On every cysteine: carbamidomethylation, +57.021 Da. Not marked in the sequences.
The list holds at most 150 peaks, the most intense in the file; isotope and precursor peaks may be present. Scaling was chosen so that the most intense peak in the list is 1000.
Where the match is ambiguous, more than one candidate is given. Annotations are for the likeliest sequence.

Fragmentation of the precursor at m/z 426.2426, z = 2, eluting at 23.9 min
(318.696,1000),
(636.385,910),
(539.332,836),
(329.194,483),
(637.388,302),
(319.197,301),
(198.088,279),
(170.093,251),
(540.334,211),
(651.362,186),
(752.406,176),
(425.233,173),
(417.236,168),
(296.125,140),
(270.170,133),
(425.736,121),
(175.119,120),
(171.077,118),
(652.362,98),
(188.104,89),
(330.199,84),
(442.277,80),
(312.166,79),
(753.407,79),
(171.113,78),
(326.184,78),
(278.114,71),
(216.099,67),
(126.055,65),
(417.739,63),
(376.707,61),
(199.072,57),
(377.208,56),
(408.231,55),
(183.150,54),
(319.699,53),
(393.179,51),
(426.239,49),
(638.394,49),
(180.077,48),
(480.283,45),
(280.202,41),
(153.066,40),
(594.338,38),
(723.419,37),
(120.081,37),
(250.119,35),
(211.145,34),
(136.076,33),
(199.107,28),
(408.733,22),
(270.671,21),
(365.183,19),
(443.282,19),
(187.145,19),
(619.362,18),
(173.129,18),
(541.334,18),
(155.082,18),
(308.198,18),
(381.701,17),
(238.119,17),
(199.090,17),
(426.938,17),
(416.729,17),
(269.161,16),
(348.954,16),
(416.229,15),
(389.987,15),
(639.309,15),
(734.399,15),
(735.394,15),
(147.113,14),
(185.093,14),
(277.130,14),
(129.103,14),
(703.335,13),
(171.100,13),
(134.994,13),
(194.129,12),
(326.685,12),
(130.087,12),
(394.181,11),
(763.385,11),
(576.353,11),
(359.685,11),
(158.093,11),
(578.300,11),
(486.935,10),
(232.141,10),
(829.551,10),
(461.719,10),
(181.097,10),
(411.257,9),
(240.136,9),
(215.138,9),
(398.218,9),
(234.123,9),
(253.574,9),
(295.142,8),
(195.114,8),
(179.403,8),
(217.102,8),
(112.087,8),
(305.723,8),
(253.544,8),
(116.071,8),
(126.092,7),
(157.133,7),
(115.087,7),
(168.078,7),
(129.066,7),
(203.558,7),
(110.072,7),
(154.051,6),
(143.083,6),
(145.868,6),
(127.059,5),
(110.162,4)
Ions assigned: 318.696 -> y6²⁺ | 636.385 -> y6 | 539.332 -> y5 | 329.194 -> y3 | 637.388 -> y6 isotope | 319.197 -> y6²⁺ isotope | 198.088 -> b2-H2O | 540.334 -> y5 isotope | 417.236 -> p-H2O²⁺ | 296.125 -> b3-NH3 | 270.170 -> y5²⁺ | 175.119 -> y1 | 188.104 -> a2 | 330.199 -> y3 isotope | 442.277 -> y4 | 312.166 -> y3-NH3 | 216.099 -> b2 | 417.739 -> p-H2O²⁺ isotope | 199.072 -> b2-NH3 | 183.150 -> internal-PL-CO | 319.699 -> y6²⁺ 2nd isotope | 393.179 -> b4-NH3 | 426.239 -> p²⁺ | 638.394 -> y6 2nd isotope | 723.419 -> y7 | 211.145 -> internal-PL | 270.671 -> y5²⁺ isotope | 443.282 -> y4 isotope | 619.362 -> y6-NH3 | 541.334 -> y5 2nd isotope | 155.082 -> internal-PG | 308.198 -> internal-PPL | 199.090 -> b2-H2O isotope | 185.093 -> internal-SP | 394.181 -> b4-NH3 isotope | 158.093 -> y1-NH3 | 232.141 -> y2 | 295.142 -> b3-H2O | 195.114 -> internal-PP | 217.102 -> b2 isotope | 112.087 -> imm. R-NH3
Suggested sequence: QSPPLPGR, 99%
Mods: none; Elemental formula: C37H62N12O11; Stretches of unproven order: none

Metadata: Taxon: Homo sapiens. The protease used was trypsin. Peptide fragmentation: HCD.